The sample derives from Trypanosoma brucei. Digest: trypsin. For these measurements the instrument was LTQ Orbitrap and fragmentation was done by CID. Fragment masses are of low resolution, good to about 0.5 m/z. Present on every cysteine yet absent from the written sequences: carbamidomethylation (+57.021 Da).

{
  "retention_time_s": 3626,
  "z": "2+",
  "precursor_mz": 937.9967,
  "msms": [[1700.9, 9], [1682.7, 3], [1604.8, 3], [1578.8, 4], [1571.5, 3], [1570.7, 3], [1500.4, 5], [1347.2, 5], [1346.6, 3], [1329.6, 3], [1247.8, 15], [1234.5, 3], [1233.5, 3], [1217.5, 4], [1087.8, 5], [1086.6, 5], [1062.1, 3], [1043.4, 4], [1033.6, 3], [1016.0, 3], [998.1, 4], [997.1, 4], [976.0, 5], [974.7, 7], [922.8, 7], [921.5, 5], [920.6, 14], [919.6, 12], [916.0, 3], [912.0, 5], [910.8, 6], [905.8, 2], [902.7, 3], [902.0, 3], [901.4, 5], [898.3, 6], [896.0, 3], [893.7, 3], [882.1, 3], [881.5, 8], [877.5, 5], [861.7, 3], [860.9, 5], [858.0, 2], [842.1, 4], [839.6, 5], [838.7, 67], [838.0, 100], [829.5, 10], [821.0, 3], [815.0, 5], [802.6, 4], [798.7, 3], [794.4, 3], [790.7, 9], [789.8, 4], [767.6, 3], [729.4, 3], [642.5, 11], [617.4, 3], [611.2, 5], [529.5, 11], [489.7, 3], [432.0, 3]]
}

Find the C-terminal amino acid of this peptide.
Arginine (R)

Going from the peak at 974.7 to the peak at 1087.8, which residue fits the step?
With a residue mass of 113.1, leucine or isoleucine (L/I) matches the gap of 113.1.

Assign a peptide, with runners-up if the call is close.
#1 ISPSNECLNAFLQLLR (99%)

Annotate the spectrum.
m/z 529.5: y4
m/z 642.5: y5
m/z 974.7: y8
m/z 1087.8: y9
m/z 1247.8: y10
m/z 838.0: y14(2+)
m/z 1086.6: b10
m/z 1700.9: b15
m/z 1329.6: b12-NH3